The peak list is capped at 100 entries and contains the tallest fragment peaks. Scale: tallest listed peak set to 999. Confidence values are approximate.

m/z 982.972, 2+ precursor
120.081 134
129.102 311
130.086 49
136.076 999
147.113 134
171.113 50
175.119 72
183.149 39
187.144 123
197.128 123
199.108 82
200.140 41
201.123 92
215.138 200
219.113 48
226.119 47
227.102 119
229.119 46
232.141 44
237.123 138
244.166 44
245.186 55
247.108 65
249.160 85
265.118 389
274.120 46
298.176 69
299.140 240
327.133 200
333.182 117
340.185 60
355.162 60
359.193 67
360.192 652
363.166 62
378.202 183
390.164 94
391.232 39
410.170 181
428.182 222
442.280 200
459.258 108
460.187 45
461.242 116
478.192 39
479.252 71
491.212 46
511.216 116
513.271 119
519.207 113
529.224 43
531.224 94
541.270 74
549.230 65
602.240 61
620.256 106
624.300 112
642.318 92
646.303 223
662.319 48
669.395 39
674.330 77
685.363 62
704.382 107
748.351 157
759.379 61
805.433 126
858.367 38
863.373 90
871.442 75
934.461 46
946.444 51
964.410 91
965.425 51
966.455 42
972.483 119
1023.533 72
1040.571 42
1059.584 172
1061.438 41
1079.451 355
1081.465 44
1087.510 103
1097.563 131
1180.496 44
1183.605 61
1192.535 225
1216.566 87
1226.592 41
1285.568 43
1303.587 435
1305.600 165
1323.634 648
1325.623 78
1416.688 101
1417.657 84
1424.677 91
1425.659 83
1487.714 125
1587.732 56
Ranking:
1. LTYYTPEYETKDTDIL | 0.99
Calculated monoisotopic mass: 1963.9303 Da; Matched intensity: 41%; Peptide ends: one end was not made by the enzyme; Residues the ladder does not order: L1-T2, E7-Y8, K11-D14
Ion assignments: 136.076 = imm Y | 360.192 = b3-H2O | 1323.634 = y11 | 428.182 = TYY internal | 215.138 = b2 | 378.202 = b3 | 410.170 = TYY-H2O internal | 1305.600 = y11-H2O | 748.351 = PEYETK internal | 805.433 = y7 | 197.128 = b2-H2O | 187.144 = a2 | 513.271 = a4 | 519.207 = PEYE internal | 624.300 = b5-H2O | 704.382 = y6 | 620.256 = PEYET internal | 390.164 = PEY internal | 642.318 = b5 | 1424.677 = y12 | 541.270 = b4 | 359.193 = ETK internal | 1587.732 = y13 | 245.186 = y2 | 662.319 = y11^2 | 491.212 = YTPE internal | 934.461 = y8 | 1226.592 = y10

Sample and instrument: The biological material was derived from Brachypodium distachyon. Sample conditions: material: leaf; health: healthy; extract: co-immunoprecipitation eluate, in-gel trypsin digest. Proteins were digested with trypsin. Which instrument? Q Exactive HF. Note that fragments of known charge are reported as if singly charged.